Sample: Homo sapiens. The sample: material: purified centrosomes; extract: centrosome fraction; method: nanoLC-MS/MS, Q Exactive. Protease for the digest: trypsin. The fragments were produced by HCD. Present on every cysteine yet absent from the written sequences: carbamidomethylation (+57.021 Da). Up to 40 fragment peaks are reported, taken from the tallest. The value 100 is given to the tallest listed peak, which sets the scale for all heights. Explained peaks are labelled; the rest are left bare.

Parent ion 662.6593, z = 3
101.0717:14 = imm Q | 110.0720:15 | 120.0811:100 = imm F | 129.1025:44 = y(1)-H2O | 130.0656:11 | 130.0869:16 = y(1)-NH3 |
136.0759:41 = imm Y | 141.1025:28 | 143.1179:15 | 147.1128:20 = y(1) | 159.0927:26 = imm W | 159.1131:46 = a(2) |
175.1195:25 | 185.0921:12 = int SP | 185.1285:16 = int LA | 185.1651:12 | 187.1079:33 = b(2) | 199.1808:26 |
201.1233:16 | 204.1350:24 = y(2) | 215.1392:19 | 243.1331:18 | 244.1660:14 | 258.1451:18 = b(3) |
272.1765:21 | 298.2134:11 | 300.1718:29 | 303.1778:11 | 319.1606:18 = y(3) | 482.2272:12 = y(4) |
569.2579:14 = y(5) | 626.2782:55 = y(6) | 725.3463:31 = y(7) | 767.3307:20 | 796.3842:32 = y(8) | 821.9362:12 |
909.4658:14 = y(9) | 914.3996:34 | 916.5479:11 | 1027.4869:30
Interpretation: SVAWSPSSQFLAVGSYDGK
Probability: 99%
PTMs: none
Elemental formula: C90H132N22O29
Calculated mass: 1984.9531 Da
Error: +1.5 ppm
Bonds covered: 11 of 18
Protein: WD repeat-containing protein WRAP73 (WRAP73, Q9P2S5)
Location: 228-246
Measured neutral mass: 1984.956 Da
Residues whose order the peaks leave open: S1-V2, W4-F10